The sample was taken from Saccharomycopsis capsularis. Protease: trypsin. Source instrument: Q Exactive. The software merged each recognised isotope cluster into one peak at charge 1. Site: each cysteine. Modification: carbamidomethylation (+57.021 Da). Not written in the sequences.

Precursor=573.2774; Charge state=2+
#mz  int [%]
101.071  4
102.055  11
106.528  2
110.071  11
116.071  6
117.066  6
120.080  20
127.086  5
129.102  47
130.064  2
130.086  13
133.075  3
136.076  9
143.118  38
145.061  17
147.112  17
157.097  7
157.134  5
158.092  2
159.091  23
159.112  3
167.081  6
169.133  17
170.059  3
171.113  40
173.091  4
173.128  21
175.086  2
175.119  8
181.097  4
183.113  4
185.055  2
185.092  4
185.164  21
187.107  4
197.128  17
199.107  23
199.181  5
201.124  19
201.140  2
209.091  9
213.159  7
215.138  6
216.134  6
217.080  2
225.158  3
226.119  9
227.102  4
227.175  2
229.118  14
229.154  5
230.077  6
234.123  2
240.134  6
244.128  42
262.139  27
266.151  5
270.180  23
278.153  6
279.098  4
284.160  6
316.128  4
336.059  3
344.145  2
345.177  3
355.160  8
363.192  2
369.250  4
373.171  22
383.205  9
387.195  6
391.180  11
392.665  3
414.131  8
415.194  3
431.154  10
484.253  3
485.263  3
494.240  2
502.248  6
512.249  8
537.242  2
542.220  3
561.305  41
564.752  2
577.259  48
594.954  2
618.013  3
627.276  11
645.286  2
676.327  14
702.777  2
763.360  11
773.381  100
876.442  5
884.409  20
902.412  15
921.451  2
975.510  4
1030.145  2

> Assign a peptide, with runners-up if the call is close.
SGVEPVWEDK
How sure: 99%

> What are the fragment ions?
773.381,y6+
577.259,y4+
129.102,y1-H2O+
244.128,b3+
262.139,y2+
159.091,imm W
373.171,b4+
884.409,b8+
147.112,y1+
145.061,b2+
902.412,y7+
676.327,y5+
130.086,y1-NH3+
627.276,PVWED internal
102.055,imm E
391.180,y3+
431.154,WED internal
226.119,b3-H2O+
383.205,PVW internal
355.160,b4-H2O+
512.249,EPVW internal
216.134,a3+
117.066,a2+
387.195,y6++
345.177,a4+
415.194,VWE internal

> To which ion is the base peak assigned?
m/z 773.381 = y6+; the last 6 residues (PVWEDK), charge 1+.